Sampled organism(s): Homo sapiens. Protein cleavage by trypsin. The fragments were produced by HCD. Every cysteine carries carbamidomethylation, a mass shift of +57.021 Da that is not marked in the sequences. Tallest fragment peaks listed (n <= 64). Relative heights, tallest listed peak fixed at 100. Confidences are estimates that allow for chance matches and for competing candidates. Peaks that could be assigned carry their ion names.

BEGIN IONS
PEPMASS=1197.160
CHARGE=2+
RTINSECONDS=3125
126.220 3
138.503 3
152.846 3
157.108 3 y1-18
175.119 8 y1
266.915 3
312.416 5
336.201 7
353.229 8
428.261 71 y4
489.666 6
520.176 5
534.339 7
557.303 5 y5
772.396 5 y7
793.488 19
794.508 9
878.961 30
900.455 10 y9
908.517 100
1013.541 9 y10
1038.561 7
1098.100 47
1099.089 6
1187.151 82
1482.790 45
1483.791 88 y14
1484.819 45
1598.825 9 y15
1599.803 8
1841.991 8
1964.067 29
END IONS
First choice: LIKVVIEDEQ(deam)LVLGASQEPVGR
Reliability: 80%
Not ruled out: LIKVVIEDEQLVLGASQEPVGR picked at isotope +1 10%
Measured neutral mass: 2392.305 Da